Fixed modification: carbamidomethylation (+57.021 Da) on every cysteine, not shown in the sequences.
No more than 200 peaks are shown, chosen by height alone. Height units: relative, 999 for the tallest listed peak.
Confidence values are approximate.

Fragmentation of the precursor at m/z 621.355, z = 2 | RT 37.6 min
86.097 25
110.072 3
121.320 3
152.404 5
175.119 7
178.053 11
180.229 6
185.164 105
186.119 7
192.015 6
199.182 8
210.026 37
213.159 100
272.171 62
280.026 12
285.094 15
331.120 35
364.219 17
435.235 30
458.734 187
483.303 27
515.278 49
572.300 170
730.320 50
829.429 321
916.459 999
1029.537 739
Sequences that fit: {"VLISGSIHYPR": 0.99}
Molecular formula: C57H92N16O15
Share of listed intensity explained: 87%
Backbone bonds with an ion: 6 of 10
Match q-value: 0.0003
Neutral mass: 1240.695 Da
Ions assigned:
mz,ion
175.119,y1 +R
272.171,y2 +P
435.235,y3 +Y
829.429,y7
916.459,y8 +S
458.734,y8++
1029.537,y9 +I
515.278,y9++
213.159,b2 +VL
185.164,a2
86.097,Imm-L/I
110.072,Imm-H

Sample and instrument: enzyme=trypsin. MS/MS acquired on Q Exactive.